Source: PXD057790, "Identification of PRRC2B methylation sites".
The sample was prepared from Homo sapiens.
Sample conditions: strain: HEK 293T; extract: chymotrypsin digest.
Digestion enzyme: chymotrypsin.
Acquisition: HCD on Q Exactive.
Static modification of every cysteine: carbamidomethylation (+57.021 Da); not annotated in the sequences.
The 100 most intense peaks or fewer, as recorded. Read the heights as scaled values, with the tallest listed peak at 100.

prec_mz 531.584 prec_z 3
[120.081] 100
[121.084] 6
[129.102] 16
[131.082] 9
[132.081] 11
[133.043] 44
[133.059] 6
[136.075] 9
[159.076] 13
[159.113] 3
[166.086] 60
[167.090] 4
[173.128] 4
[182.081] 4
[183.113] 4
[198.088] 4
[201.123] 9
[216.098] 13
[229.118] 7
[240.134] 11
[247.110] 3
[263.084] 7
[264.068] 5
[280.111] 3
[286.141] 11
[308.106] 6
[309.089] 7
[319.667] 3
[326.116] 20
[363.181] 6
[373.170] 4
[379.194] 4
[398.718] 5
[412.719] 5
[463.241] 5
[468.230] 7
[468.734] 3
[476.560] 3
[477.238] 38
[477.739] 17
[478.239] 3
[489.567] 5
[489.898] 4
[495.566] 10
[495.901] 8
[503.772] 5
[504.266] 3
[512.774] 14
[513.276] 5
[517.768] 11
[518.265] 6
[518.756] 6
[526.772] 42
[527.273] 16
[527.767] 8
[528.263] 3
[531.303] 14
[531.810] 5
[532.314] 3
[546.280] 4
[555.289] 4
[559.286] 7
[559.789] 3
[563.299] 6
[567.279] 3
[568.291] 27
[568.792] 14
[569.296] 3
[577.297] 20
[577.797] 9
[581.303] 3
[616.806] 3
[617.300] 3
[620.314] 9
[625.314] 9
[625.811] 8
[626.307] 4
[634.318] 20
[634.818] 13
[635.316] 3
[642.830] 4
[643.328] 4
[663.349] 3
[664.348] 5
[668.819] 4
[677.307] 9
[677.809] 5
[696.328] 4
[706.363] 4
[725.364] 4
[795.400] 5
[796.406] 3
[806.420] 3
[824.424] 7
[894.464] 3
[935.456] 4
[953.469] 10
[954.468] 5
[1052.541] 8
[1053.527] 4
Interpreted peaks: 166.086 y(1)+ +F | 326.116 y(2)+ +C | 159.076 b(2)+ +GT | 373.170 b(4)+ +VD | 319.667 b(6)++ +KH | 725.364 b(7)+ +S | 363.181 b(7)++ | 824.424 b(8)+ +V | 412.719 b(8)++ | 953.469 b(9)+ +E | 477.238 b(9)++ | 1052.541 b(10)+ +V | 526.772 b(10)++ | 577.297 b(11)++ +T | 634.318 b(12)++ +N | 308.106 y(2)-H2O+ | 240.134 b(3)-H2O+ | 620.314 b(6)-H2O+ | 806.420 b(8)-H2O+ | 935.456 b(9)-H2O+ | 468.230 b(9)-H2O++ | 517.768 b(10)-H2O++ | 568.291 b(11)-H2O++ | 625.314 b(12)-H2O++ | 131.082 a(2)+ | 173.128 internal TV-CO | 183.113 internal TV-H2O | 198.088 internal TN-H2O | 201.123 internal TV | 216.098 internal TN | 229.118 internal VE | 120.081 Imm-F | 133.043 Imm-C(cam) | 121.084 Imm-F M+1 | 167.090 y(1)+ M+1 | 468.734 b(9)-H2O++ M+1 | 477.739 b(9)++ M+1 | 478.239 b(9)++ M+2 | 518.265 b(10)-H2O++ M+1 | 527.273 b(10)++ M+1 | 568.792 b(11)-H2O++ M+1 | 569.296 b(11)-H2O++ M+2 | 577.797 b(11)++ M+1 | 625.811 b(12)-H2O++ M+1 | 626.307 b(12)-H2O++ M+2 | 634.818 b(12)++ M+1 | 635.316 b(12)++ M+2 | 954.468 b(9)+ M+1
Assignment: GTVDKHSVEVTNCF
Confidence: almost certain, 99%
PTMs: only the fixed ones; Monoisotopic mass: 1591.7301 Da; Intensity explained: 69%; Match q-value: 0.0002; From protein: Eukaryotic translation initiation factor 3 subunit F (EIF3F, O00303); Taxon: Homo sapiens; Precursor neutral mass: 1591.730 Da; Order not fixed by the main ion series: G1-T2, V3-D4, K5-H6